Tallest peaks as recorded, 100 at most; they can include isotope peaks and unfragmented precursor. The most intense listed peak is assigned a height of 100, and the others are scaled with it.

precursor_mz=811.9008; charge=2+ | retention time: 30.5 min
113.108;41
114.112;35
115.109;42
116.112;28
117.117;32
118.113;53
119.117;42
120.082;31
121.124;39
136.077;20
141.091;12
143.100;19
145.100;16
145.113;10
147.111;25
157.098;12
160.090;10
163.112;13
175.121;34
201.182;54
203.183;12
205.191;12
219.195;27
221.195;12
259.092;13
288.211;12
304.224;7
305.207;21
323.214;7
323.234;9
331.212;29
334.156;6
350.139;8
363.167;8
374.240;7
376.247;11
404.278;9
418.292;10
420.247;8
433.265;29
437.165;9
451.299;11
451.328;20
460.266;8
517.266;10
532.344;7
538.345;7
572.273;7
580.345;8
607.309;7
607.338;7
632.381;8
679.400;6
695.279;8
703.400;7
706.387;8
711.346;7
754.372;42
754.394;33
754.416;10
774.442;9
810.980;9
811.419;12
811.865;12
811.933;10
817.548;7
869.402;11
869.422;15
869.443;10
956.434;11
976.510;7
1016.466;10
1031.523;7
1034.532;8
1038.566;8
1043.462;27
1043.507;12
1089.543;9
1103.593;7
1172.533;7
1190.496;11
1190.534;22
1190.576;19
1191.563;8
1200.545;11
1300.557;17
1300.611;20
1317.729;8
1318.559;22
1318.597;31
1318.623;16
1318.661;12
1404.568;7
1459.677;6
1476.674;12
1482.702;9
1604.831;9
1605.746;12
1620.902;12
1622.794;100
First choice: (+304.21)-QFSSDFFEGVR
Estimated confidence: 99%
Other contenders: none
PTMs: an iTRAQ 8-plex tag on the N-terminus
Precursor error: -10.6 ppm
Explained intensity: 41%
Bond coverage: 8 of 10
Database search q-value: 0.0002
Fragment annotation:
- 175.121: y1
- 331.212: y3
- 607.309: y5
- 754.372: y6
- 869.402: y7
- 956.434: y8
- 1043.462: y9
- 1190.534: y10
- 433.265: b1
- 580.345: b2
- 754.394: b4
- 869.422: b5
- 1172.533: y10-H2O
- 1622.794: precursor
- 305.207: cleaved tag
- 113.108: tag reporter
- 114.112: tag reporter
- 115.109: tag reporter
- 116.112: tag reporter
- 117.117: tag reporter
- 118.113: tag reporter
- 119.117: tag reporter

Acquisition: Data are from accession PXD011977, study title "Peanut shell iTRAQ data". Sample species: Arachis hypogaea. Sample conditions: run type: fraction series; material: shell; extract: high-pH reversed-phase peptide fraction; itraq channels: mixed treatment conditions. Enzyme used for proteolysis: trypsin. The spectra were recorded on TripleTOF 5600.